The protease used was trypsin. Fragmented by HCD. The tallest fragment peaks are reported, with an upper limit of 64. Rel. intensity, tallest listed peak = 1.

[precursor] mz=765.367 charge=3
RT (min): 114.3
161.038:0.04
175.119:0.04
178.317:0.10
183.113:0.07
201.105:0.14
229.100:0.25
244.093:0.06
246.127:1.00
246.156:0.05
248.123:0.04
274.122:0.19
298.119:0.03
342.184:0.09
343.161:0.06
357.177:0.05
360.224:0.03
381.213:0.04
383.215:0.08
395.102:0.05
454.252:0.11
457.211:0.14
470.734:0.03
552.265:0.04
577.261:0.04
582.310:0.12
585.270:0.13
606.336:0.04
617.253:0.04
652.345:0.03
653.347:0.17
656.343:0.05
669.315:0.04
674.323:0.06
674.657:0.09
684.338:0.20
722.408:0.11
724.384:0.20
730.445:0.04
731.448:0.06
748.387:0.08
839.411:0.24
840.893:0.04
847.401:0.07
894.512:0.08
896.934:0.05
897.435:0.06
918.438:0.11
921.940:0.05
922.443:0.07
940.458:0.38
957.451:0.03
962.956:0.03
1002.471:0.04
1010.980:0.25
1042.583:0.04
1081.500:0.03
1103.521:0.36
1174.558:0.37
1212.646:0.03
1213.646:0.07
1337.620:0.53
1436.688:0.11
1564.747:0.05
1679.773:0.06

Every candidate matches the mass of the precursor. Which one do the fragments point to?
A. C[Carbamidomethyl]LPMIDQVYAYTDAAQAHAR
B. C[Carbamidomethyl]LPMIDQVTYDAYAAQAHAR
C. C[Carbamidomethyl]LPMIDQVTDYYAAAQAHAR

A, C[Carbamidomethyl]LPMIDQVYAYTDAAQAHAR.

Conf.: probable, 90%
Labelled peaks: [(175.119, "y1"), (201.105, "internal-PM-CO"), (229.100, "internal-PM"), (244.093, "internal-DQ"), (246.127, "a2"), (246.156, "y2"), (274.122, "b2"), (342.184, "internal-LPM"), (343.161, "internal-DQV"), (357.177, "internal-IDQ"), (383.215, "y3"), (454.252, "y4"), (457.211, "internal-PMID"), (470.734, "y9 2+"), (552.265, "y10 2+"), (582.310, "y5"), (585.270, "internal-PMIDQ"), (653.347, "y6"), (669.315, "y12 2+"), (674.323, "y18 3+"), (674.657, "y18 3+ iso1"), (684.338, "internal-PMIDQV"), (724.384, "y7"), (839.411, "y8"), (896.934, "y16 2+"), (897.435, "y16 2+ iso1"), (922.443, "y9-H2O"), (940.458, "y9"), (957.451, "b8"), (1002.471, "y18-NH3 2+"), (1010.980, "y18 2+"), (1103.521, "y10"), (1174.558, "y11"), (1337.620, "y12"), (1436.688, "y13"), (1564.747, "y14"), (1679.773, "y15")]